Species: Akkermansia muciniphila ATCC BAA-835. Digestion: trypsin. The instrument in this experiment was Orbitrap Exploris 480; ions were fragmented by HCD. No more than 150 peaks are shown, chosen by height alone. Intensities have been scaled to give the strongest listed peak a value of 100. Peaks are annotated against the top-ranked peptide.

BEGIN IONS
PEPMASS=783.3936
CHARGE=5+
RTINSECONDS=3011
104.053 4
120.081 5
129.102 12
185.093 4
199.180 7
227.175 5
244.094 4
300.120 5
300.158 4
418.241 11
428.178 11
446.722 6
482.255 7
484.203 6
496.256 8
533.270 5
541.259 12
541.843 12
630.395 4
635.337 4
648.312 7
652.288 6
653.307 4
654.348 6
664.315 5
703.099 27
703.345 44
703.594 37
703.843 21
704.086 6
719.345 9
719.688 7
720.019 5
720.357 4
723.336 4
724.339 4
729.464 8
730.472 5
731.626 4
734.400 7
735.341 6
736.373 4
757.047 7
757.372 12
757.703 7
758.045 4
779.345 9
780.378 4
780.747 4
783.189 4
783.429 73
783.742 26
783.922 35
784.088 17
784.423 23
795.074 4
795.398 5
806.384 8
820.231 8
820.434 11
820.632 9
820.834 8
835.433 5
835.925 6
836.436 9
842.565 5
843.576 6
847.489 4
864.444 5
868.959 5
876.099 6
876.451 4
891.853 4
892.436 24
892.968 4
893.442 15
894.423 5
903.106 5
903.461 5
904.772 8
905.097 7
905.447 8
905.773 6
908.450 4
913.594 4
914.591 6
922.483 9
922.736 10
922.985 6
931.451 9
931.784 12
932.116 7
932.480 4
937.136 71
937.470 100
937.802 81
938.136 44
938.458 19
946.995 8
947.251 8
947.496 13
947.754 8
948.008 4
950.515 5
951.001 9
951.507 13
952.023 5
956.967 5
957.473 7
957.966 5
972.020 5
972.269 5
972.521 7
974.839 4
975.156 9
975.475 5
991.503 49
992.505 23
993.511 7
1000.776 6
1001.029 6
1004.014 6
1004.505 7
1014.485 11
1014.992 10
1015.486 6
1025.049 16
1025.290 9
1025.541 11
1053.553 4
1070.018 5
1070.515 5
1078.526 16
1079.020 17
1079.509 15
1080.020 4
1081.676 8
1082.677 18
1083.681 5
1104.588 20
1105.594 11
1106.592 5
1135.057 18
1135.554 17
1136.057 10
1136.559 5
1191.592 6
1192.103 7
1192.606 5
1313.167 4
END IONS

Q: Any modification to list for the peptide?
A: No modifications to list.

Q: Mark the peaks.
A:
418.241 y4
533.270 y5
664.315 y6
735.341 y7
806.384 y8
835.433 y15++
956.967 y17++
1014.485 y18++
1078.526 y19++
719.345 y19+++
1135.057 y20++
757.047 y20+++
1191.592 y21++
1313.167 y23++
904.772 y24+++
937.136 y25+++
974.839 y26+++
648.312 b7
779.345 b8
892.436 b9
446.722 b9++
991.503 b10
496.256 b10++
1104.588 b11
1070.018 y19-NH3++
757.372 b15-H2O++
864.444 a9
300.120 internal PSD
428.178 internal PSDQ
541.259 internal PSDQL
635.337 internal PHGVML
654.348 internal PSDQLI
104.053 imm M
120.081 imm F
893.442 b9 isotope
937.470 y25+++ isotope
937.802 y25+++ 2nd isotope
938.136 y25+++ 3rd isotope
957.473 y17++ isotope
957.966 y17++ 2nd isotope
992.505 b10 isotope
993.511 b10 2nd isotope
1014.992 y18++ isotope
1015.486 y18++ 2nd isotope
1070.515 y19-NH3++ isotope
1079.020 y19++ isotope
1105.594 b11 isotope
1106.592 b11 2nd isotope
1135.554 y20++ isotope
1136.057 y20++ 2nd isotope
1136.559 y20++ 3rd isotope
1192.103 y21++ isotope
1192.606 y21++ 2nd isotope

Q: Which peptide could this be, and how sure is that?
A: AADPHGVMLVIPSDQLIQDQDSFRTLMKAAMDTAAR - 99%

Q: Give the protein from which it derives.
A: mannose-1-phosphate guanylyltransferase (Amuc_1192, B2URD2), residues 100 to 135.

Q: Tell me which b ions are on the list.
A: b7, b8, b9, b10 and b11.

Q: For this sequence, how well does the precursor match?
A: The theoretical value, m/z 783.3939, yields a relative error of -0.4 ppm.

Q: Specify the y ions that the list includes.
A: y4, y5, y6, y7, y8, y15, y17, y18, y19, y20, y21, y23, y24, y25 and y26.